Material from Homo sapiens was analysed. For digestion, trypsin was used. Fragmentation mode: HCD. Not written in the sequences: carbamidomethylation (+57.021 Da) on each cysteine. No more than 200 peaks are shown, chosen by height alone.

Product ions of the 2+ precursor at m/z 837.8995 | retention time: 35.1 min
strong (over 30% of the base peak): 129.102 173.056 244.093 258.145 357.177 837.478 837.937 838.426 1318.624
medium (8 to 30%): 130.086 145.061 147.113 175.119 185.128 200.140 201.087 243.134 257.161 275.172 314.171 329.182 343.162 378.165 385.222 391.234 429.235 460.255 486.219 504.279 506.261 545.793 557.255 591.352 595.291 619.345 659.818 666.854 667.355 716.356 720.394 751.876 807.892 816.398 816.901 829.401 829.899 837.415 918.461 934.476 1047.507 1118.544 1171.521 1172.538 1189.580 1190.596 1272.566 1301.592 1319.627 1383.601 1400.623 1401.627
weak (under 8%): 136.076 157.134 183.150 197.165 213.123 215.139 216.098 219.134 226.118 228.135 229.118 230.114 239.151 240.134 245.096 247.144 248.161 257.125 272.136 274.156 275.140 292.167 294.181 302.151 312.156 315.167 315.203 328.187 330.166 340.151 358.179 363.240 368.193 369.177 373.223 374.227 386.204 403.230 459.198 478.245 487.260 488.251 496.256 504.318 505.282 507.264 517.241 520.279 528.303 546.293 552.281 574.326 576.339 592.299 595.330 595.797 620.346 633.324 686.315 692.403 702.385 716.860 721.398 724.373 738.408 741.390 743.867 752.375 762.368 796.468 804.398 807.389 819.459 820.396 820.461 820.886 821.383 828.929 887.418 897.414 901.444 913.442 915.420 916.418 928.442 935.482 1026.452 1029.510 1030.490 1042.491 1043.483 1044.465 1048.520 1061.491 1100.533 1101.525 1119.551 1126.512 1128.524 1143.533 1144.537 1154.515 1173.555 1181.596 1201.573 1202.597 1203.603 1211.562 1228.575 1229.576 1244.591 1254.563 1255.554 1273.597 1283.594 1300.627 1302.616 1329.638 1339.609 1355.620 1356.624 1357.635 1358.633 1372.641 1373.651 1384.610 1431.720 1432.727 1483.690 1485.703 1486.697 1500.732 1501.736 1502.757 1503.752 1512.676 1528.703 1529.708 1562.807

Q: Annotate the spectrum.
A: y1-H2O 129.102, y1-NH3 130.086, a1 145.061, y1 147.113, int(AL-CO) 157.134, b1 173.056, int(AL) 185.128, int(EA) 201.087, int(LE-CO) 215.139, a2 216.098, int(TQ) 230.114, int(LE) 243.134, b2 244.093, b2 isotope 245.096, int(QQ) 257.125, y2-H2O 257.161, y2-NH3 258.145, y2 275.172, int(ALE) 314.171, a3 329.182, b3 357.177, b3 isotope 358.179, y3-H2O 385.222, y3-NH3 386.204, y3 403.230, b4 486.219, y4 504.279, y4 isotope 505.282, b5 557.255, y10++ 595.291, y10++ isotope 595.797, y5 633.324, y11++ 659.818, y12++ 716.356, y12++ isotope 716.860, y13++ 751.876, y13++ isotope 752.375, y6 762.368, y7-NH3 901.444, b8 913.442, y7 918.461, y8 1047.507, y8 isotope 1048.520, y9-H2O 1100.533, y9 1118.544, y9 isotope 1119.551, a10 1143.533, a10 isotope 1144.537, b10 1171.521, y10 1189.580, b11-H2O 1254.563, b11-NH3 1255.554, b11 1272.566, y11-NH3 1301.592, y11 1318.624, y11 isotope 1319.627, a12 1372.641, a12 isotope 1373.651, b12-NH3 1383.601, b12-NH3 isotope 1384.610, b12 1400.623, b12 isotope 1401.627, y12 1431.720, y12 isotope 1432.727, y13 1502.757, y13 isotope 1503.752

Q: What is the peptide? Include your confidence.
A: (carb)-EALEAAEREETQQK
Confidence: 99%